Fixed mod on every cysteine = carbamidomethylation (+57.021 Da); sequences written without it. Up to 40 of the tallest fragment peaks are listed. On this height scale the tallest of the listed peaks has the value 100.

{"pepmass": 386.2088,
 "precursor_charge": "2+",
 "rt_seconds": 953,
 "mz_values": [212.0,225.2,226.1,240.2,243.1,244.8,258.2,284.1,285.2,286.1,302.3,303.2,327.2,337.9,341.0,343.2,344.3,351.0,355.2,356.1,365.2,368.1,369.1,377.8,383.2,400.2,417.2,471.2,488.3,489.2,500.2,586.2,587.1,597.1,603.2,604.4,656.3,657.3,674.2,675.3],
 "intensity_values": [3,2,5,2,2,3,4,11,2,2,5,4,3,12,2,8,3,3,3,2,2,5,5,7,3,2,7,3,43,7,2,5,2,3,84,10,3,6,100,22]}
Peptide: PADANKR - 99%
Modifications: none
Formula: C31H54N12O11
Precursor error: -0.6 ppm
Matched intensity: 80%
Protein match: DNA-directed RNA polymerase subunit alpha (rpoA, P20429)
Taxon: Bacillus subtilis
Precursor neutral mass: 770.403 Da
Termini: one end was not made by the enzyme
Stretches of unproven order: K6-R7
Fragment assignments:
674.2  y6
603.2  y5
488.3  y4
675.3  y6 iso1
337.9  y6 2+
284.1  b3
604.4  y5 iso1
489.2  y4 iso1
417.2  y3
657.3  y6-NH3
586.2  y5-NH3
303.2  y2
327.2  a4
355.2  b4
400.2  y3-NH3
587.1  y5-NH3 iso1

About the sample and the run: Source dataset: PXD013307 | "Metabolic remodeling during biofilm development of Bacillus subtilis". Source species: Bacillus subtilis subsp. subtilis NCIB 3610 = ATCC 6051 = DSM 10. Sample conditions: strain: NCIB 3610; material: pellicle biofilm cells; time: 32 h. Peptides were generated by digestion with trypsin. Fragmentation = HCD. Fragment tolerance: 0.5 m/z.